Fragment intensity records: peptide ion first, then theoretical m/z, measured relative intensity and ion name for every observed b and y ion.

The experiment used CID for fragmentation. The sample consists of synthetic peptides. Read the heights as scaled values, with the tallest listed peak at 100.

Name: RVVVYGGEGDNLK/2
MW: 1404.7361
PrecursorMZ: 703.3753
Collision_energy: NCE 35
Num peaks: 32
256.177 2 b2
260.197 6 y2
338.169 2 y6(2+)
355.245 15 b3
366.214 1 b7(2+)
374.240 34 y3
395.190 1 y8(2+)
430.735 1 b8(2+)
454.314 34 b4
459.246 1 b9(2+)
489.267 3 y4
516.759 5 b10(2+)
526.256 1 y10(2+)
546.288 32 y5
573.781 13 b11(2+)
617.377 39 b5
625.325 2 y12(2+)
630.323 19 b12(2+)
674.398 18 b6
675.331 17 y6
731.420 10 b7
732.352 9 y7
789.374 18 y8
860.462 59 b8
917.484 11 b9
952.437 20 y9
1032.511 100 b10
1051.505 11 y10
1146.554 59 b11
1150.574 4 y11
1249.642 9 y12
1259.638 55 b12

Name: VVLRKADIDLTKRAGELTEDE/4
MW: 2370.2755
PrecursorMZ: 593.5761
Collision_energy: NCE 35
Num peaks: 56
199.144 13 b2
199.480 13 b5(3+)
263.087 100 y2
298.716 3 b5(2+)
299.196 3 b8(3+)
312.228 1 b3
334.234 6 b6(2+)
375.233 2 b10(3+)
383.191 2 y10(3+)
391.748 31 b7(2+)
392.130 31 y3
408.915 1 b11(3+)
416.874 1 y11(3+)
448.290 9 b8(2+)
451.614 1 b12(3+)
468.329 3 b4
493.178 12 y4
503.647 13 b13(3+)
505.803 49 b9(2+)
510.236 3 y9(2+)
527.326 5 b14(3+)
546.333 24 b15(3+)
562.345 19 b10(2+)
568.948 6 y15(3+)
574.283 11 y10(2+)
596.424 3 b5
606.262 4 y5
612.869 11 b11(2+)
624.807 2 y11(2+)
635.325 1 y17(3+)
667.461 7 b6
676.917 49 b12(2+)
681.349 20 y12(2+)
687.359 5 y18(3+)
735.304 3 y6
754.967 8 b13(2+)
782.488 30 b7
790.486 7 b14(2+)
792.326 2 y7
795.404 45 y14(2+)
818.996 9 b15(2+)
852.918 13 y15(2+)
863.363 3 y8
883.518 18 b16(2+)
888.437 15 y16(2+)
895.572 4 b8
940.060 12 b17(2+)
952.484 1 y17(2+)
990.584 3 b18(2+)
1010.599 16 b9
1019.464 1 y9
1030.535 1 y18(2+)
1112.618 1 b20(2+)
1123.683 3 b10
1224.731 1 b11
1589.802 1 y14

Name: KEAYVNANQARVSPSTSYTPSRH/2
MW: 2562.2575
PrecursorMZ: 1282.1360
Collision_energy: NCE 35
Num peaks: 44
399.210 3 y3
492.245 6 b4
496.263 23 y4
591.314 17 b5
597.310 18 y5
610.289 4 y11(2+)
623.320 12 b11(2+)
705.357 12 b6
716.371 4 b13(2+)
760.374 26 y6
764.897 1 b14(2+)
773.392 7 y14(2+)
776.394 14 b7
808.413 3 b15(2+)
837.421 10 y15(2+)
847.406 21 y7
858.937 2 b16(2+)
890.437 19 b8
894.443 12 y16(2+)
929.961 8 y17(2+)
948.453 18 y8
986.983 11 y18(2+)
1018.495 24 b9
1035.485 33 y9
1036.517 35 y19(2+)
1089.532 23 b10
1118.049 23 y20(2+)
1132.538 100 y10
1153.567 51 y21(2+)
1219.570 100 y11
1245.633 74 b11
1318.639 43 y12
1344.702 19 b12
1431.734 24 b13
1474.740 4 y13
1528.787 13 b14
1545.777 8 y14
1615.819 9 b15
1673.835 11 y15
1716.866 6 b16
1787.878 7 y16
1803.898 11 b17
1858.915 4 y17
1966.962 8 b18

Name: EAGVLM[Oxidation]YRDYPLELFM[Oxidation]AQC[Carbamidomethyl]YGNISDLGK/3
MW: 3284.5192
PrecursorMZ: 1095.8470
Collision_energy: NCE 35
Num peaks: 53
316.684 1 y6(2+)
317.218 7 y3
357.177 2 b4
432.245 14 y4
470.261 2 b5
483.748 2 y9(2+)
519.277 65 y5
563.763 4 y10(2+)
607.779 15 b10(2+)
617.296 5 b6
627.793 4 y11(2+)
632.361 21 y6
656.306 4 b11(2+)
663.311 4 y12(2+)
712.848 7 b12(2+)
736.829 22 y13(2+)
746.404 35 y7
780.360 5 b7
803.426 100 y8
810.363 20 y14(2+)
866.905 15 y15(2+)
907.445 43 b15(2+)
931.427 15 y16(2+)
936.461 5 b8
966.489 85 y9
980.963 46 b16(2+)
1016.481 44 b17(2+)
1051.488 18 b9
1126.520 80 y10
1175.540 5 y20(2+)
1214.551 52 b10
1253.591 14 y21(2+)
1254.578 47 y11
1311.604 7 b11
1325.615 56 y12
1327.590 40 b22(2+)
1335.122 11 y22(2+)
1424.688 15 b12
1465.182 1 y24(2+)
1472.651 40 y13
1485.161 13 b25(2+)
1514.716 6 y25(2+)
1543.227 68 y26(2+)
1553.730 26 b13
1570.214 29 b27(2+)
1578.746 2 y27(2+)
1619.719 20 y14
1666.815 10 b14
1732.803 15 y15
1813.883 7 b15
1861.846 3 y16
1960.918 3 b16
1974.930 1 y17

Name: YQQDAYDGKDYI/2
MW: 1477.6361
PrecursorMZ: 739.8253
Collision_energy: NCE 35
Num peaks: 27
292.129 41 b2
295.165 12 y2
410.192 5 y3
420.188 9 b3
437.203 1 y7(2+)
530.235 1 y9(2+)
535.215 19 b4
535.233 19 b9(2+)
538.287 7 y4
592.746 29 b10(2+)
594.264 8 y10(2+)
595.309 45 y5
606.252 27 b5
658.294 7 y11(2+)
674.278 100 b11(2+)
710.336 45 y6
769.315 22 b6
873.399 49 y7
884.342 35 b7
941.364 4 b8
944.436 29 y8
1059.463 36 y9
1069.458 22 b9
1184.485 33 b10
1187.521 60 y10
1315.580 1 y11
1347.549 7 b11

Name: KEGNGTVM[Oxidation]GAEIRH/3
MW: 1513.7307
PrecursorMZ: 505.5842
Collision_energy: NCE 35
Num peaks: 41
156.077 17 y1
158.087 1 b3(2+)
213.135 6 y3(2+)
215.108 1 b4(2+)
258.145 4 b2
277.656 3 y4(2+)
294.143 2 b6(2+)
312.178 20 y2
313.174 11 y5(2+)
315.166 2 b3
341.685 20 y6(2+)
343.677 1 b7(2+)
415.203 59 y7(2+)
417.195 15 b8(2+)
425.262 38 y3
429.209 7 b4
445.705 5 b9(2+)
464.737 16 y8(2+)
481.224 10 b10(2+)
486.231 10 b5
515.261 2 y9(2+)
543.772 4 y10(2+)
545.745 6 b11(2+)
554.305 67 y4
587.278 15 b6
600.793 3 y11(2+)
625.342 14 y5
629.304 28 y12(2+)
680.338 100 b13(2+)
682.363 87 y6
686.347 45 b7
693.825 71 y13(2+)
829.398 21 y7
833.382 8 b8
890.404 6 b9
928.467 1 y8
961.441 2 b10
1029.515 1 y9
1086.536 1 y10
1090.483 3 b11
1203.567 1 b12

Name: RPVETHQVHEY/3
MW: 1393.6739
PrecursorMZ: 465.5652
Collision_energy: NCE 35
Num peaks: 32
177.118 1 b3(2+)
182.081 14 y1
224.595 1 y3(2+)
241.640 1 b4(2+)
254.161 3 b2
292.164 2 b5(2+)
311.124 8 y2
338.158 11 y5(2+)
353.230 21 b3
360.693 21 b6(2+)
406.688 22 y6(2+)
424.722 49 b7(2+)
448.183 33 y3
457.212 64 y7(2+)
474.257 21 b8(2+)
482.272 75 b4
521.733 1 y8(2+)
542.786 100 b9(2+)
547.251 13 y4
571.267 2 y9(2+)
583.320 23 b5
607.307 68 b10(2+)
619.794 11 y10(2+)
675.310 23 y5
720.379 11 b6
812.369 3 y6
848.437 5 b7
913.416 1 y7
947.506 19 b8
1042.459 1 y8
1141.527 1 y9
1238.580 1 y10

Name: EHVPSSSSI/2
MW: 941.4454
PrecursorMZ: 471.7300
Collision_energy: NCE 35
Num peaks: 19
132.102 1 y1
219.134 46 y2
232.119 1 b4(2+)
267.109 7 b2
306.166 13 y3
319.151 1 b6(2+)
362.667 3 b7(2+)
366.177 52 b3
393.198 8 y4
406.183 48 b8(2+)
407.209 12 y8(2+)
463.230 28 b4
480.230 3 y5
550.262 11 b5
577.283 39 y6
637.294 21 b6
676.351 5 y7
724.326 52 b7
811.358 100 b8

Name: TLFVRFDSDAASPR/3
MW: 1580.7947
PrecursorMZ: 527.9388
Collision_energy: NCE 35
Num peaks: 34
175.119 1 y1
180.106 1 y3(2+)
215.139 10 b2
215.624 10 y4(2+)
251.143 1 y5(2+)
272.172 1 y2
308.656 1 y6(2+)
309.192 1 b5(2+)
352.172 1 y7(2+)
359.204 4 y3
362.207 2 b3
382.726 1 b6(2+)
409.686 1 y8(2+)
430.241 7 y4
440.240 1 b7(2+)
461.276 8 b4
483.756 1 b8(2+)
501.278 3 y5
541.269 3 b9(2+)
576.788 31 b10(2+)
616.305 1 y6
617.377 1 b5
655.822 2 b12(2+)
684.339 100 y12(2+)
703.337 1 y7
704.349 1 b13(2+)
740.881 1 y13(2+)
764.445 1 b6
818.364 1 y8
879.472 1 b7
965.432 1 y9
966.504 1 b8
1081.531 1 b9
1152.568 1 b10

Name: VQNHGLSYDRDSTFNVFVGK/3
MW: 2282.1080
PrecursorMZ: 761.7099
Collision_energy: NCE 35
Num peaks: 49
228.134 3 b2
240.122 1 b4(2+)
268.632 1 b5(2+)
303.203 7 y3
325.174 2 b6(2+)
332.195 1 y6(2+)
342.177 5 b3
368.690 1 b7(2+)
450.222 11 b8(2+)
450.271 11 y4
456.253 1 y8(2+)
479.236 6 b4
536.258 4 b5
549.340 4 y5
557.282 4 y10(2+)
585.786 4 b10(2+)
635.333 25 y11(2+)
643.300 9 b11(2+)
649.342 8 b6
663.382 4 y6
692.846 2 y12(2+)
736.374 3 b7
737.339 8 b13(2+)
774.378 4 y13(2+)
810.451 8 y7
810.874 8 b14(2+)
817.894 16 y14(2+)
867.895 39 b15(2+)
874.436 12 y15(2+)
899.437 4 b8
902.947 85 y16(2+)
911.499 3 y8
917.429 70 b16(2+)
990.964 59 b17(2+)
998.531 12 y9
1014.464 11 b9
1028.498 100 y18(2+)
1040.498 38 b18(2+)
1092.527 4 y19(2+)
1113.557 2 y10
1269.659 2 y11
1285.592 1 b11
1372.624 1 b12
1384.686 1 y12
1473.672 1 b13
1547.749 1 y13
1620.740 1 b14
1634.781 1 y14
1804.886 1 y16

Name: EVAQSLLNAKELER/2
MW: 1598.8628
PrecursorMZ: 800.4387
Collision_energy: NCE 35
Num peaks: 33
229.118 1 b2
300.155 2 b3
304.162 7 y2
417.246 18 y3
428.214 5 b4
430.235 1 y7(2+)
486.777 2 y8(2+)
515.246 4 b5
543.319 6 y9(2+)
546.288 32 y4
586.835 10 y10(2+)
592.320 8 b11(2+)
628.330 7 b6
650.865 22 y11(2+)
674.383 25 y5
686.383 100 y12(2+)
713.383 3 b13(2+)
735.917 26 y13(2+)
741.414 10 b7
745.420 32 y6
855.457 3 b8
859.463 74 y7
926.494 8 b9
972.547 79 y8
1054.589 3 b10
1085.631 35 y9
1172.663 55 y10
1183.632 11 b11
1296.716 5 b12
1300.722 7 y11
1371.759 6 y12
1425.758 12 b13
1470.828 1 y13

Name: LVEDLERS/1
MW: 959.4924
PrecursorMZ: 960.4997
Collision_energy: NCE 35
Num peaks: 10
342.202 2 b3
391.194 2 y3
457.229 7 b4
504.278 100 y4
570.313 6 b5
619.305 48 y5
699.356 7 b6
748.347 4 y6
847.416 4 y7
855.457 68 b7

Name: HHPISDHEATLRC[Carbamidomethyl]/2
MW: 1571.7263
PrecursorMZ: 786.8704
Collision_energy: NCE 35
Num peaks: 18
275.125 22 b2
335.150 1 y2
344.164 1 b6(2+)
448.234 1 y3
477.215 2 b8(2+)
485.262 1 b4
619.799 1 b11(2+)
620.318 2 y5
649.812 18 y11(2+)
687.321 17 b6
697.850 13 b12(2+)
718.341 26 y12(2+)
886.420 21 y7
953.422 1 b8
1088.479 3 y9
1201.563 3 y10
1298.616 100 y11
1394.692 1 b12

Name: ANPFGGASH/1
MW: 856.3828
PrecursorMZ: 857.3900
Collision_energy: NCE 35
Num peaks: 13
243.109 1 y2
283.140 1 b3
314.146 2 y3
371.167 5 y4
428.189 16 y5
430.208 8 b4
487.230 1 b5
544.251 4 b6
575.257 3 y6
615.289 23 b7
672.310 100 y7
702.321 26 b8
786.353 3 y8